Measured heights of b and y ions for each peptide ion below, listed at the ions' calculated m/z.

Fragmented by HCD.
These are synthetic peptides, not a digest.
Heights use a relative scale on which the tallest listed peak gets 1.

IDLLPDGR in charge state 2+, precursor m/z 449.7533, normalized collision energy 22
175.119;0.01 <y1>
222.614;0.03 <y4²⁺>
229.118;0.25 <b2>
232.140;0.12 <y2>
279.156;0.01 <y5²⁺>
335.698;0.01 <y6²⁺>
342.202;0.51 <b3>
347.167;0.01 <y3>
444.220;1.00 <y4>
455.286;0.10 <b4>
552.339;0.01 <b5>
557.304;0.23 <y5>
670.388;0.34 <y6>
785.415;0.19 <y7>

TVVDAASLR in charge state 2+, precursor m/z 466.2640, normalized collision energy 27
175.119;0.02 <y1>
201.123;0.40 <b2>
288.203;0.01 <y2>
300.192;0.03 <b3>
366.206;0.02 <y7²⁺>
375.235;0.03 <y3>
415.219;0.01 <b4>
415.740;0.01 <y8²⁺>
446.272;0.07 <y4>
486.256;0.01 <b5>
517.309;0.22 <y5>
557.293;0.01 <b6>
632.336;0.42 <y6>
731.405;1.00 <y7>
830.473;0.01 <y8>

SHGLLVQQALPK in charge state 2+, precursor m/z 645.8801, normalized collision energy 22
147.113;0.04 <y1>
225.098;1.00 <b2>
244.166;0.97 <y2>
282.120;0.22 <b3>
357.250;0.16 <y3>
395.204;0.39 <b4>
428.287;0.04 <y4>
432.240;0.03 <b8²⁺>
467.759;0.06 <b9²⁺>
508.288;0.34 <b5>
556.345;0.08 <y5>
602.364;0.14 <y11²⁺>
607.356;0.22 <b6>
684.404;0.25 <y6>
735.415;0.10 <b7>
783.472;0.39 <y7>
863.473;0.07 <b8>
896.556;0.45 <y8>
934.510;0.22 <b9>
1009.640;0.12 <y9>
1047.595;0.71 <b10>
1066.662;0.87 <y10>

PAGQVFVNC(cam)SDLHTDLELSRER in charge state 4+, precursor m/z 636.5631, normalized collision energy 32
169.097;0.69 <b2>
175.119;0.50 <y1>
226.119;0.41 <b3>
304.162;0.08 <y2>
330.693;0.07 <y5²⁺>
354.177;0.59 <b4>
419.218;0.12 <y10³⁺>
451.756;0.24 <y7²⁺>
453.246;0.59 <b5>
456.913;0.09 <y11³⁺>
509.270;0.07 <y8²⁺>
524.266;0.07 <y13³⁺>
559.794;0.30 <y9²⁺>
577.609;0.20 <y14³⁺>
600.314;0.41 <b6>
615.623;0.23 <y15³⁺>
628.323;1.00 <y10²⁺>
648.646;0.12 <y16³⁺>
684.865;0.52 <y11²⁺>
697.669;0.14 <y17³⁺>
730.692;0.09 <y18³⁺>
742.379;0.32 <y12²⁺>
773.378;0.12 <y19³⁺>
785.895;0.55 <y13²⁺>
792.385;0.10 <y20³⁺>
865.910;0.51 <y14²⁺>
902.505;0.12 <y7>
922.931;0.80 <y15²⁺>
972.466;0.38 <y16²⁺>
973.456;0.30 <b9>
1046.000;0.40 <y17²⁺>
1095.534;0.13 <y18²⁺>

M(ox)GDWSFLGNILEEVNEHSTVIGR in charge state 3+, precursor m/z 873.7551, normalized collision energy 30
175.119;0.15 <y1>
205.064;0.78 <b2>
232.140;0.36 <y2>
320.091;1.00 <b3>
345.224;0.16 <y3>
444.293;0.08 <y4>
506.170;0.19 <b4>
506.762;0.06 <y9²⁺>
545.341;0.09 <y5>
556.296;0.07 <y10²⁺>
593.202;0.08 <b5>
620.818;0.05 <y11²⁺>
632.373;0.45 <y6>
685.339;0.18 <y12²⁺>
741.881;0.35 <y13²⁺>
769.432;0.36 <y7>
798.423;0.15 <y14²⁺>
853.355;0.06 <b7>
855.444;0.16 <y15²⁺>
883.955;0.88 <y16²⁺>
898.474;0.26 <y8>
940.497;0.53 <y17²⁺>
1012.517;0.66 <y9>
1014.031;0.37 <y18²⁺>
1057.547;0.40 <y19²⁺>
1111.585;0.35 <y10>
1150.587;0.24 <y20²⁺>
1240.628;0.40 <y11>
1369.671;0.40 <y12>
1482.755;0.33 <y13>

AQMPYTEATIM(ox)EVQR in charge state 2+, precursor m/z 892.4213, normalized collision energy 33
175.119;0.20 <y1>
200.103;1.00 <b2>
303.178;0.07 <y2>
331.143;0.09 <b3>
402.246;0.06 <y3>
531.289;0.08 <y4>
678.324;0.12 <y5>
727.353;0.19 <y12²⁺>
791.408;0.08 <y6>
792.873;0.06 <y13²⁺>
892.456;0.55 <y7>
963.493;0.20 <y8>
1092.535;0.13 <y9>
1193.583;0.22 <y10>
1356.646;0.08 <y11>
1453.699;0.25 <y12>
1584.740;0.04 <y13>

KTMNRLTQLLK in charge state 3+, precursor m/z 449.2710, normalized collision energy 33
147.113;0.86 <y1>
187.144;0.06 <y3²⁺>
230.150;0.03 <b2>
260.197;0.40 <y2>
316.171;0.01 <b5²⁺>
373.281;0.09 <y3>
423.237;0.19 <b7²⁺>
487.266;0.37 <b8²⁺>
493.311;0.07 <y8²⁺>
501.340;0.03 <y4>
543.808;0.12 <b9²⁺>
558.832;0.28 <y9²⁺>
600.350;0.07 <b10²⁺>
602.387;0.06 <y5>
609.355;1.00 <y10²⁺>
631.334;0.03 <b5>
973.525;0.10 <b8>
985.615;0.02 <y8>
1086.609;0.04 <b9>

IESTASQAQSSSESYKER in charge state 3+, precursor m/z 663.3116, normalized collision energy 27
175.119;0.01 <y1>
243.134;0.26 <b2>
304.162;0.01 <y2>
330.166;0.03 <b3>
341.680;0.01 <y5²⁺>
406.201;0.01 <y6²⁺>
431.214;0.01 <b4>
432.257;0.01 <y3>
449.717;0.01 <y7²⁺>
493.233;0.01 <y8²⁺>
502.251;0.01 <b5>
536.749;0.02 <y9²⁺>
595.320;0.01 <y4>
600.778;0.03 <y10²⁺>
636.297;0.07 <y11²⁺>
682.352;0.03 <y5>
700.326;0.05 <y12²⁺>
717.341;0.01 <b7>
743.842;0.23 <y13²⁺>
779.361;0.18 <y14²⁺>
811.394;0.01 <y6>
829.884;0.14 <y15²⁺>
873.400;1.00 <y16²⁺>
898.427;0.03 <y7>
916.437;0.01 <b9>
937.922;0.23 <y17²⁺>
985.458;0.04 <y8>
1072.491;0.07 <y9>
1200.549;0.04 <y10>
1271.586;0.04 <y11>
1399.645;0.01 <y12>
1486.677;0.01 <y13>
1557.714;0.01 <y14>

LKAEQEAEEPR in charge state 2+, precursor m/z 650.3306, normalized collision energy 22
175.119;0.02 <y1>
242.186;0.60 <b2>
272.172;1.00 <y2>
313.223;0.11 <b3>
401.214;0.20 <y3>
429.701;0.01 <y7²⁺>
442.266;0.14 <b4>
529.741;0.01 <y9²⁺>
530.257;0.07 <y4>
570.325;0.06 <b5>
593.789;0.34 <y10²⁺>
601.294;0.17 <y5>
699.367;0.10 <b6>
730.337;0.14 <y6>
770.404;0.05 <b7>
858.395;0.19 <y7>
899.447;0.09 <b8>
987.438;0.13 <y8>
1028.490;0.40 <b9>
1058.475;0.66 <y9>

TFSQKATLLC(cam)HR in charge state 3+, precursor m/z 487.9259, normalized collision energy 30
175.119;0.27 <y1>
236.608;0.04 <y3²⁺>
249.123;0.18 <b2>
293.150;0.10 <y4²⁺>
312.178;0.10 <y2>
435.734;0.03 <y7²⁺>
472.209;0.40 <y3>
499.782;0.23 <y8²⁺>
563.811;0.04 <y9²⁺>
585.293;0.37 <y4>
607.327;1.00 <y10²⁺>
663.346;0.09 <b6>
680.861;0.22 <y11²⁺>
698.377;0.18 <y5>
764.394;0.06 <b7>
799.424;0.27 <y6>
870.461;0.29 <y7>
998.556;0.15 <y8>

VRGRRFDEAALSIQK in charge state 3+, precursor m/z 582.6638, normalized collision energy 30
147.113;0.90 <y1>
275.171;0.26 <y2>
313.198;0.05 <b3>
313.204;0.05 <b5²⁺>
386.738;0.05 <b6²⁺>
444.252;0.64 <b7²⁺>
475.287;0.05 <y4>
508.773;0.05 <b8²⁺>
561.295;0.25 <y10²⁺>
579.810;0.07 <b10²⁺>
636.352;0.21 <b11²⁺>
679.868;0.40 <b12²⁺>
736.410;1.00 <b13²⁺>
745.907;0.10 <y13²⁺>
800.439;0.96 <b14²⁺>
859.488;0.15 <y8>

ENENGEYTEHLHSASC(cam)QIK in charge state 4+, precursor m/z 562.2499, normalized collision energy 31
147.113;0.30 <y1>
244.093;0.15 <b2>
260.197;0.06 <y2>
465.727;0.06 <y8²⁺>
470.898;0.09 <y12³⁺>
522.269;0.11 <y9²⁺>
525.252;0.31 <y13³⁺>
548.286;0.10 <y4>
587.274;0.15 <y15³⁺>
590.798;0.30 <y10²⁺>
635.318;0.27 <y5>
655.320;0.22 <y11²⁺>
705.843;0.60 <y12²⁺>
706.355;0.68 <y6>
787.375;1.00 <y13²⁺>
793.387;0.29 <y7>
851.896;0.07 <y14²⁺>
880.407;0.21 <y15²⁺>
930.446;0.22 <y8>

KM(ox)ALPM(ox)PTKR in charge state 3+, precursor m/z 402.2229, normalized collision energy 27
175.119;0.09 <y1>
230.633;0.01 <b4²⁺>
251.161;0.12 <y4²⁺>
276.138;0.01 <b2>
279.159;0.26 <b5²⁺>
303.214;0.03 <y2>
324.679;0.01 <y5²⁺>
347.175;0.02 <b3>
352.677;0.03 <b6²⁺>
373.205;0.21 <y6²⁺>
404.262;0.09 <y3>
429.747;0.02 <y7²⁺>
460.259;0.62 <b4>
465.266;0.04 <y8²⁺>
501.314;1.00 <y4>
538.783;0.05 <y9²⁺>
557.312;0.02 <b5>
648.350;0.05 <y5>
704.347;0.02 <b6>
745.403;0.11 <y6>

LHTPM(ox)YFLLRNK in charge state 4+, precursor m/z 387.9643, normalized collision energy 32
147.113;0.35 <y1>
251.150;0.57 <b2>
261.156;0.13 <y2>
265.674;0.07 <y4²⁺>
298.647;0.04 <b5²⁺>
322.216;0.28 <y5²⁺>
352.198;0.43 <b3>
395.750;0.33 <y6²⁺>
417.257;0.18 <y3>
449.251;0.08 <b4>
477.282;0.19 <y7²⁺>
479.255;0.02 <y11³⁺>
530.341;0.84 <y4>
596.286;0.11 <b5>
643.425;1.00 <y5>
790.493;0.31 <y6>
953.557;0.04 <y7>